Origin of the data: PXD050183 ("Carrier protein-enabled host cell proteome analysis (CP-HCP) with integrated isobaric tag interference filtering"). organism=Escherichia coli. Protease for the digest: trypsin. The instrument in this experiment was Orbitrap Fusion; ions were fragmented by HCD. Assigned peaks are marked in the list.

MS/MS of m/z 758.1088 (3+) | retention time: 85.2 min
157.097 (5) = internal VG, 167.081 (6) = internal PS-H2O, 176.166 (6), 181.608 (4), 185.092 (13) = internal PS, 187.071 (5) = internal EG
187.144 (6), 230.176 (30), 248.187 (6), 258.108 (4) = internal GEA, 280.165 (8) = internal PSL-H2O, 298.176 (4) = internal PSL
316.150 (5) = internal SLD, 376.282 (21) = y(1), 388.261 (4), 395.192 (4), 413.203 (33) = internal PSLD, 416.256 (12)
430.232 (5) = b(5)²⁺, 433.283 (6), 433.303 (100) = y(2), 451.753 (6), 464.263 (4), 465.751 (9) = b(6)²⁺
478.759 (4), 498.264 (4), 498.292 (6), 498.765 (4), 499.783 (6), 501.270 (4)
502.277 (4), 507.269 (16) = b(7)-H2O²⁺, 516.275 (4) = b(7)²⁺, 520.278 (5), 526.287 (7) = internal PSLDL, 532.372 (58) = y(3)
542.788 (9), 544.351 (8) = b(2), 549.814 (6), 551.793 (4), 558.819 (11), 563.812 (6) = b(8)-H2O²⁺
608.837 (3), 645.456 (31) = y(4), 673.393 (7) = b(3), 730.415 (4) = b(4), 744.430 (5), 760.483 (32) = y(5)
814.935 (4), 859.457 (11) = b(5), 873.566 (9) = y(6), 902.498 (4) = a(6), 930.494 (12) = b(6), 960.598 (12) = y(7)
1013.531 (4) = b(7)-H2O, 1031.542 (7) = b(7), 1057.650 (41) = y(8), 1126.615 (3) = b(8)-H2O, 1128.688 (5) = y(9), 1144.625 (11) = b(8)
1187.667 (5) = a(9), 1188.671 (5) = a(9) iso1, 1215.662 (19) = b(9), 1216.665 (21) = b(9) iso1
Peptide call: WK[TMT6plex]EGEATLAPSLDLVGK[TMT6plex]
How sure: almost certain, 99%
Molecular formula: C98[13C]8H172N22[15N]2O30 | Cleavages seen: 15 of 16 | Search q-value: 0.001 | Protein match: Alkyl hydroperoxide reductase C (ahpC, P0AE10) | Protein positions: 170-186 | Organism: Escherichia coli | Precursor neutral mass: 2271.305 Da | Order taken from the database: W1-K2